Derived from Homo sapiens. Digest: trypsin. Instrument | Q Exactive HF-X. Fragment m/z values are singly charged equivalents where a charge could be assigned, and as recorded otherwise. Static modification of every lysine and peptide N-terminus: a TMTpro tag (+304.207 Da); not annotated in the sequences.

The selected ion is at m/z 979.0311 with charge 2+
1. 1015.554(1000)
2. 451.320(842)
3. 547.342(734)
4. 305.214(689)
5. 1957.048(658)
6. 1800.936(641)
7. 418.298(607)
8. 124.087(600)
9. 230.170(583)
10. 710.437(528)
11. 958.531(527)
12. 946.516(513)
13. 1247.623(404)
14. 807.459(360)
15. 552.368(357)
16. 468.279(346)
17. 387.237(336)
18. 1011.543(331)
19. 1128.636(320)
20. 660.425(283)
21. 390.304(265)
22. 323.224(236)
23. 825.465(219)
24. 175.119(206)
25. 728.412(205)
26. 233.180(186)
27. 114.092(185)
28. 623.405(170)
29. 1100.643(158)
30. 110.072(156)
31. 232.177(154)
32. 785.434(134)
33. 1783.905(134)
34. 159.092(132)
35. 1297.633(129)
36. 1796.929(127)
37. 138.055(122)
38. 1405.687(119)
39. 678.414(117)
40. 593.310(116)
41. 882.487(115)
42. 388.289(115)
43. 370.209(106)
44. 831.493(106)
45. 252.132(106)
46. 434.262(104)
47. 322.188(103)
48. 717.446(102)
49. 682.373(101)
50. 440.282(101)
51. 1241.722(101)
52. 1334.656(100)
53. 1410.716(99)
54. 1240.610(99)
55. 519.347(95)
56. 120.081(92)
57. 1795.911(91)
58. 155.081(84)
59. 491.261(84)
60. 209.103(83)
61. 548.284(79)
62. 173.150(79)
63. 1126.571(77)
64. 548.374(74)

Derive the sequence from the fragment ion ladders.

The precursor m/z of 979.0311 at charge 2+ translates to a neutral mass of 1956.048 Da.

Take water plus a proton (19.018) as the start and read the y series from the C-terminus:
y1 451.320: +432.302 = K(+304.21)
y2 552.368: +101.048 = T
y3 623.405: +71.037 = A
y4 710.437: +87.032 = S
y5 825.465: +115.028 = D
y6 1011.543: +186.078 = W
y7 1126.571: +115.028 = D
y8 1240.610: +114.039 = N
y9 1297.633: +57.023 = G
y10 1410.716: +113.083 = L/I
Difference between MH+ and the last y ion: 546.34 = possibly E + L/I, after taking off the terminal +304.21 (order not shown)

b ions: N-terminus first, starting mass one proton (1.007):
b1 418.298: +417.291 = L/I with the terminal +304.21
b2 547.342: +129.044 = E
b3 660.425: +113.083 = L/I
b4 717.446: +57.021 = G
b5 831.493: +114.047 = N
b6 946.516: +115.023 = D
b8 1247.623: +301.107 = possibly D + W (order not shown)
b9 1334.656: +87.033 = S
b10 1405.687: +71.031 = A
End of the b ladder to MH+ - H2O: 533.36 = possibly K(+304.21) + T (order not shown)

Match: LELGNDWDSATK, calculated mass 1956.045 Da. The masses do not tell L from I, so that choice is not read from the ladders.

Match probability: 99%
Peak identities:
159.092	Imm-W
305.214	whole tag
390.304	a1
418.298	b1
451.320	y1
519.347	a2
547.342	b2
552.368	y2
623.405	y3
660.425	b3
710.437	y4
717.446	b4
807.459	y5-H2O
825.465	y5
831.493	b5
946.516	b6
1011.543	y6
1126.571	y7
1240.610	y8
1247.623	b8
1297.633	y9
1334.656	b9
1405.687	b10
1410.716	y10
1957.048	precursor